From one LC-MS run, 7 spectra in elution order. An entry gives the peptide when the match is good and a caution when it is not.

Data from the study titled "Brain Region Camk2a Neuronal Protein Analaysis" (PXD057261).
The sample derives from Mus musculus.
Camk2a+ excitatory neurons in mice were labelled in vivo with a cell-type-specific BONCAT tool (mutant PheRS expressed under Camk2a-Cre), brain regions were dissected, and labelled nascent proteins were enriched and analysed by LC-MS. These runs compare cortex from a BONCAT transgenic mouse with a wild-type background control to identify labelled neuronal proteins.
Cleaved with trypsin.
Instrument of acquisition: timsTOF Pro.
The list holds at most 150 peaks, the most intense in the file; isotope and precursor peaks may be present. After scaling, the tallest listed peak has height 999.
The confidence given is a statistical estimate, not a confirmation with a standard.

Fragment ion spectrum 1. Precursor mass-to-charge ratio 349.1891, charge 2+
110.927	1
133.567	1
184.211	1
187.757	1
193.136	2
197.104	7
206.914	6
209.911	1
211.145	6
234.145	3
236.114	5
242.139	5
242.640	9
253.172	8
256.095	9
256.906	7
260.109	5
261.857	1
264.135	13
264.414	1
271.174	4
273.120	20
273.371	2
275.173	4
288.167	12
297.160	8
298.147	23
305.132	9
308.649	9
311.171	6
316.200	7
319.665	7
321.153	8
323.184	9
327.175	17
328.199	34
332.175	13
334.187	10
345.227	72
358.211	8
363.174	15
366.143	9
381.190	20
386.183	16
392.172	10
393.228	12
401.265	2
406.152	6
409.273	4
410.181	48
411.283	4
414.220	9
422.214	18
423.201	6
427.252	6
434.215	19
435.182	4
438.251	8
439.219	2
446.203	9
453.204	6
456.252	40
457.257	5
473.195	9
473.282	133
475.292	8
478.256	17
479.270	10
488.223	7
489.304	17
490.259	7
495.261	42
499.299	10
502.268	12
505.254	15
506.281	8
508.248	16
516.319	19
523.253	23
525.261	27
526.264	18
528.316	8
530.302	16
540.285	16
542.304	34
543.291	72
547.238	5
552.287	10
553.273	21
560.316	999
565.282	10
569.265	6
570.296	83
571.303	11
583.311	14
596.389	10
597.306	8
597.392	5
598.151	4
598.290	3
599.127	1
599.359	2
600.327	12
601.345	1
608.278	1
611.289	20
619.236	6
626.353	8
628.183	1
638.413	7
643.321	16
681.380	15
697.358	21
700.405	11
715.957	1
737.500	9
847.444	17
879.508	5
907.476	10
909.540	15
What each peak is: nothing assigned
Putative peptide: no confident match

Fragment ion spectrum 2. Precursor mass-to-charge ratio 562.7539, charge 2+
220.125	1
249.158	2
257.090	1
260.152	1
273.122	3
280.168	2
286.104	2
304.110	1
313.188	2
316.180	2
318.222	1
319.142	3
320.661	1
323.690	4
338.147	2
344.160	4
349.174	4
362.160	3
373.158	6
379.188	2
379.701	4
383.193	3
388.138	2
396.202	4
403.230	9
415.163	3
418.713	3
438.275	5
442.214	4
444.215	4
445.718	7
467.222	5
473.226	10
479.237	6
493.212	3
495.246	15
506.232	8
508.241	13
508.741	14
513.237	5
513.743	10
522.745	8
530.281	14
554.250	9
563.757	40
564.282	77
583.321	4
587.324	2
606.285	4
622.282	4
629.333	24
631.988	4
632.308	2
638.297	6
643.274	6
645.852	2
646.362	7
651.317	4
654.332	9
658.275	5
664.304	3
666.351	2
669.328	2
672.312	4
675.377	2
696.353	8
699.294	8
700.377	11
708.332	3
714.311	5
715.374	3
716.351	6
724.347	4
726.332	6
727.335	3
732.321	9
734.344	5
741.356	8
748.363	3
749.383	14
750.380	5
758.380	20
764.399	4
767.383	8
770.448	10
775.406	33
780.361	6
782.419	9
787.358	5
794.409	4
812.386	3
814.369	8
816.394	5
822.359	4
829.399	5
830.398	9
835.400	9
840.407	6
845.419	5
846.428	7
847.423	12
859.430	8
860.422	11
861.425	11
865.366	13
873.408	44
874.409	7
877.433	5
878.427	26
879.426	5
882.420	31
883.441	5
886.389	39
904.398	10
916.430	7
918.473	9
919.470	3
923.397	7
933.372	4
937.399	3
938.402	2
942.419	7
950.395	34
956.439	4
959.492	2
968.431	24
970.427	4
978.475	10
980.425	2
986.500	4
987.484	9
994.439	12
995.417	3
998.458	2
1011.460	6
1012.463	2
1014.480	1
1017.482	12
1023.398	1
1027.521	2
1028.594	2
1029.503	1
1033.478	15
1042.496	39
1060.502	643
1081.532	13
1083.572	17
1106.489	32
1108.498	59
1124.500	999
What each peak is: nothing assigned
Putative peptide: no peptide assigned

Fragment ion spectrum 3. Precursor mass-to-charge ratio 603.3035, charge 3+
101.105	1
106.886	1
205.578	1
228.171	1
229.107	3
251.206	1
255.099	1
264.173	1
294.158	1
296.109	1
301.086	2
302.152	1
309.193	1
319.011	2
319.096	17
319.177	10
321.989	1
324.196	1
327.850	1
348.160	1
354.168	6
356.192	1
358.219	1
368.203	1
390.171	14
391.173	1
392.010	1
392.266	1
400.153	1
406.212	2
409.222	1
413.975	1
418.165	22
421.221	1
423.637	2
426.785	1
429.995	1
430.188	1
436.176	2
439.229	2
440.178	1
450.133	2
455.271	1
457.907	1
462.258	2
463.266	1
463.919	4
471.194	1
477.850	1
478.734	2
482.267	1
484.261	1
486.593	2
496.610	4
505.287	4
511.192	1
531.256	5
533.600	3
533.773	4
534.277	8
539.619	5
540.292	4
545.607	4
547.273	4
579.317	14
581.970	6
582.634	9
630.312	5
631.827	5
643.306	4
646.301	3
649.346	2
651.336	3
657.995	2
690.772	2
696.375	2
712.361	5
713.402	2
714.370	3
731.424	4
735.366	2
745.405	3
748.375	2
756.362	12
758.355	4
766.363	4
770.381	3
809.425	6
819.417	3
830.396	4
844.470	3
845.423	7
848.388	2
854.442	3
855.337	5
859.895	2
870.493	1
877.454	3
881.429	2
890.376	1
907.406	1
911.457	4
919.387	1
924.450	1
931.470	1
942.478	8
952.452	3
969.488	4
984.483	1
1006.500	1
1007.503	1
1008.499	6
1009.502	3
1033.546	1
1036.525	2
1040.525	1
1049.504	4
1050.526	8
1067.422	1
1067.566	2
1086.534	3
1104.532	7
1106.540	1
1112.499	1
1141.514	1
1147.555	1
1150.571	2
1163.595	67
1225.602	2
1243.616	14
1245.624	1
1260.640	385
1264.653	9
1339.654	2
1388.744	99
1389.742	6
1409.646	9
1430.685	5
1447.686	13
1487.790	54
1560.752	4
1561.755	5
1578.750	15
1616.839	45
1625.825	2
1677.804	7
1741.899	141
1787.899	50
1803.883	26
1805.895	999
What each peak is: nothing assigned
Putative peptide: unassigned

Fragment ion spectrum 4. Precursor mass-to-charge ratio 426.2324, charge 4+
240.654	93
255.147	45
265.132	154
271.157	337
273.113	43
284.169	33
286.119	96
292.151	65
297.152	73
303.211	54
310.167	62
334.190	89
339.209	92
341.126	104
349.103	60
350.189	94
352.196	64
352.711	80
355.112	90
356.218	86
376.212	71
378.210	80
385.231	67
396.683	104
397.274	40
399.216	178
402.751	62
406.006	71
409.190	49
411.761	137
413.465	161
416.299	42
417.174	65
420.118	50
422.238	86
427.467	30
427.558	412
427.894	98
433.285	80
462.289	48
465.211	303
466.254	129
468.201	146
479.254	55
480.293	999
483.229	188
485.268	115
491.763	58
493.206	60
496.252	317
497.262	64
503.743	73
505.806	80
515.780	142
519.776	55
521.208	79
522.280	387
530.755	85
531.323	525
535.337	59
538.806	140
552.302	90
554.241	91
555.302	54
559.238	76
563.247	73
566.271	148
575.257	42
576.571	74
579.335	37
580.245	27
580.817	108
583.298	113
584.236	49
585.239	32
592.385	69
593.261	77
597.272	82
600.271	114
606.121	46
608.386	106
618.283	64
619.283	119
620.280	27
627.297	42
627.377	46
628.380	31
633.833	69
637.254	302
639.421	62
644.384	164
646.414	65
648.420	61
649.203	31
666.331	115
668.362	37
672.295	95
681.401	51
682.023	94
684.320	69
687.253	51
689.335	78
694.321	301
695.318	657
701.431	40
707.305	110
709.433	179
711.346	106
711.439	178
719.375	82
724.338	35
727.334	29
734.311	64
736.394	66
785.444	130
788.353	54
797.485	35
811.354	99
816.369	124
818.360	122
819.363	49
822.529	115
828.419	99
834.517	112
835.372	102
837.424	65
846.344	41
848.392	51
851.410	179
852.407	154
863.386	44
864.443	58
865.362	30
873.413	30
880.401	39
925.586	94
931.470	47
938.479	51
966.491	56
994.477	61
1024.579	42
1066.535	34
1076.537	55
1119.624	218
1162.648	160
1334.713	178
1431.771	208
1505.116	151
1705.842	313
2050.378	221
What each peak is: nothing assigned
Putative peptide: unidentified

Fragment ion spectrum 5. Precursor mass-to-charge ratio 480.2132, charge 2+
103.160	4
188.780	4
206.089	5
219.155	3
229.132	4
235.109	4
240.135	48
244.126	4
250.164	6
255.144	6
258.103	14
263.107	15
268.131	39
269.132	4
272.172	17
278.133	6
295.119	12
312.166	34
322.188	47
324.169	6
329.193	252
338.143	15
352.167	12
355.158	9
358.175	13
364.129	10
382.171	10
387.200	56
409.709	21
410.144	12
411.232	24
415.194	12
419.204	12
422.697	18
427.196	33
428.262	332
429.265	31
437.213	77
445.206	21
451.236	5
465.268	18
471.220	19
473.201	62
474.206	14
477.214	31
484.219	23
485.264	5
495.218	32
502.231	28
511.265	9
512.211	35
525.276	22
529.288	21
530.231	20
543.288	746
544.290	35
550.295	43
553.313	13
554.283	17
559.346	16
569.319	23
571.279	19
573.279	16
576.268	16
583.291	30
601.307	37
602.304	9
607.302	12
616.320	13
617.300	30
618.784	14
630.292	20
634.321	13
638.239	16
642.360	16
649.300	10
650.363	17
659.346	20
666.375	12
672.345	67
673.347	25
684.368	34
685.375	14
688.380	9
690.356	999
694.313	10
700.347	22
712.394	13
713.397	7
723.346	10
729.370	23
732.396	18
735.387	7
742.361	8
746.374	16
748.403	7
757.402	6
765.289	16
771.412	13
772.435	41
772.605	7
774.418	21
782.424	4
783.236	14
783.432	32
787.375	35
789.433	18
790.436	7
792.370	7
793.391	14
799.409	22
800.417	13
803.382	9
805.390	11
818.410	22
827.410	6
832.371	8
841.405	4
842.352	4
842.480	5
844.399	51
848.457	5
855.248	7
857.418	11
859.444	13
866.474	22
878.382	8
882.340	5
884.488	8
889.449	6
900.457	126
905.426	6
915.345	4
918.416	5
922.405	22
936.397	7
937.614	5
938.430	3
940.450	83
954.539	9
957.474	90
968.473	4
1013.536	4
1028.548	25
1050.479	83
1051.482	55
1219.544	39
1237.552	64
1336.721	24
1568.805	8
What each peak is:
ion	m/z
y3	329.19
y6	672.35
y7	787.38
y8	844.40
y8++	422.70
y3-NH3	312.17
y6 iso1	673.35
Putative peptide: DGDQQSPGR
Certainty: uncertain, 45%

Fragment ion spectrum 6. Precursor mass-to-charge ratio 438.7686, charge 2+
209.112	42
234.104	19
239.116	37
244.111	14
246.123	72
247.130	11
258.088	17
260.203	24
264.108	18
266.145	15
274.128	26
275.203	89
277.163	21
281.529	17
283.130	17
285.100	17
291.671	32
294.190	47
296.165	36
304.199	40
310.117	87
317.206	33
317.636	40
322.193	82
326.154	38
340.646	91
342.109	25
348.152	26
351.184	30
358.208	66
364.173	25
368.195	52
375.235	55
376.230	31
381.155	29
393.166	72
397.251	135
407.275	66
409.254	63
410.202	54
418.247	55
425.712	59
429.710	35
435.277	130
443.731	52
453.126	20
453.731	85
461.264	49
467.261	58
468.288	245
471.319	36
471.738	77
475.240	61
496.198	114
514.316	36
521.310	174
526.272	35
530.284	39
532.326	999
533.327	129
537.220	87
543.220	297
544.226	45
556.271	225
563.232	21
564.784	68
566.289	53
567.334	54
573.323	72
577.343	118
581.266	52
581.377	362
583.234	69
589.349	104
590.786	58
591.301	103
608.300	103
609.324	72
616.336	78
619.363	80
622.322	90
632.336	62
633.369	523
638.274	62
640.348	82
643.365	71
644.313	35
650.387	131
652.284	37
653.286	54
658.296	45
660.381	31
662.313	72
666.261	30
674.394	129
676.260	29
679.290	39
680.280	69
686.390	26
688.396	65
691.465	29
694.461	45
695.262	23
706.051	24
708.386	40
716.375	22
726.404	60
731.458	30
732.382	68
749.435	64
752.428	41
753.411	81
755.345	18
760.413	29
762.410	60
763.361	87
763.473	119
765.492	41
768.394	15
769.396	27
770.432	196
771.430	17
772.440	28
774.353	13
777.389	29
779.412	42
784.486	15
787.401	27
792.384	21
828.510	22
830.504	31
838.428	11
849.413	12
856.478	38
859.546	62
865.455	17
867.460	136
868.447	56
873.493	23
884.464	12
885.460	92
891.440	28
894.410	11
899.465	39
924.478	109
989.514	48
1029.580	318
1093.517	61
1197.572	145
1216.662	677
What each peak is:
ion	m/z
y4	468.29
y5	581.38
y6	694.46
y7	765.49
b3	296.17
Putative peptide: [Gln->pyro-Glu]-QAILLHAK
Certainty: outside chance, 25%

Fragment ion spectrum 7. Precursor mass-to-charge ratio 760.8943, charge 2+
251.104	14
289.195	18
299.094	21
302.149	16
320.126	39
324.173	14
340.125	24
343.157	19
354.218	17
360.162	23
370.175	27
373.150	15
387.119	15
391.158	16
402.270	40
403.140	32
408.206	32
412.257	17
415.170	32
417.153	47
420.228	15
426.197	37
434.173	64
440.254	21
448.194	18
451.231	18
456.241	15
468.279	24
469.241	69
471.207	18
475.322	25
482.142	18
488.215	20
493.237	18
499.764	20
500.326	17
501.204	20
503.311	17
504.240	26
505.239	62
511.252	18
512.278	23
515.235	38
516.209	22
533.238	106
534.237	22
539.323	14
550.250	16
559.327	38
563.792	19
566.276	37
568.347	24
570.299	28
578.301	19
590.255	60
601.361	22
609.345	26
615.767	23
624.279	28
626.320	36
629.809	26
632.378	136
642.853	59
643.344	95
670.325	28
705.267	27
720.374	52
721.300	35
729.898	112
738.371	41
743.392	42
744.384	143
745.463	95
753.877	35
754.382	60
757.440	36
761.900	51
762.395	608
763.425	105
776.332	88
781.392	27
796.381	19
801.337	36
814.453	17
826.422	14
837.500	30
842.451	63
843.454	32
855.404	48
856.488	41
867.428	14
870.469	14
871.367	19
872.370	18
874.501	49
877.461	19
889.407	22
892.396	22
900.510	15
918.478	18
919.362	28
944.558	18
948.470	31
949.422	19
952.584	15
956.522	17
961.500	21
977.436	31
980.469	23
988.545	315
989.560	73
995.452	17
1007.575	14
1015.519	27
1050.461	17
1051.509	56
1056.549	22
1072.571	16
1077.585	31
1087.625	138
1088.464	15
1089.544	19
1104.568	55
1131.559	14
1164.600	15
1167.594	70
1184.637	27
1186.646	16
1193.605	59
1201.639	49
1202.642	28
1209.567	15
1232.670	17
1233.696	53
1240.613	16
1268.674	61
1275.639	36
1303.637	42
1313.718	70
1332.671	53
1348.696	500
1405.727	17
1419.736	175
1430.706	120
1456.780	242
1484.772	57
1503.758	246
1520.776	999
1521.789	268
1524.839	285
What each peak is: nothing assigned
Putative peptide: no confident match